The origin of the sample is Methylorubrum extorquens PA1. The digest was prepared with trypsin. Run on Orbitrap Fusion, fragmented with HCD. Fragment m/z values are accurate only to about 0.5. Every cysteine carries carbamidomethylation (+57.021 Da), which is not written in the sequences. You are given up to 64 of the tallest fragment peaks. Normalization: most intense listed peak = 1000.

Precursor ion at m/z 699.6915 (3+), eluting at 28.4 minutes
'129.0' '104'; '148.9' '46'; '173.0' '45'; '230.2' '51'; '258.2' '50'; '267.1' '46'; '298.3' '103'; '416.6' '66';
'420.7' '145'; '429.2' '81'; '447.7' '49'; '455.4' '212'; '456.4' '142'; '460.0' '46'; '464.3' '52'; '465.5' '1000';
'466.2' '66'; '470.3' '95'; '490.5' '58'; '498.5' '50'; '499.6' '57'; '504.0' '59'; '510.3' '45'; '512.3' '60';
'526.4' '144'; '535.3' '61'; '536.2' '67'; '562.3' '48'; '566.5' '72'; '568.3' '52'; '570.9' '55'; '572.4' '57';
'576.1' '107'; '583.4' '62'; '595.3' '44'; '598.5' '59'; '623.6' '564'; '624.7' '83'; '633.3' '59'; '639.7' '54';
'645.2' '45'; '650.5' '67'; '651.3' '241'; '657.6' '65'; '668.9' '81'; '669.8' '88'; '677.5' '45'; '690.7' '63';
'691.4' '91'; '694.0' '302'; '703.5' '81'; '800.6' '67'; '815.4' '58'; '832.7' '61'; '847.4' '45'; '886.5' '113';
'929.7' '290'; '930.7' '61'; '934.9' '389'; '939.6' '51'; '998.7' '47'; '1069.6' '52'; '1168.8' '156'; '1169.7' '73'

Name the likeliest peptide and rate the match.
AGTPAAEREDAVPEAVKTER
Confidence: secure

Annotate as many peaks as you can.
129.0 is b(2), 230.2 is b(3), 465.5 is y(8)^2, 526.4 is b(11)-H2O^2, 535.3 is b(11)^2, 576.1 is b(12)-H2O^2, 598.5 is b(7), 623.6 is y(17)^3, 651.3 is y(18)-H2O^3, 694.0 is p-H2O^3, 703.5 is y(6), 832.7 is y(7), 886.5 is y(16)^2, 929.7 is y(8), 930.7 is y(8) iso1, 934.9 is y(17)^2, 998.7 is b(10), 1069.6 is b(11), 1168.8 is b(12), 1169.7 is b(12) iso1

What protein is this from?
tRNA-2-methylthio-N(6)-dimethylallyladenosine synthase (miaB, A9VYZ9), residues 342 to 361.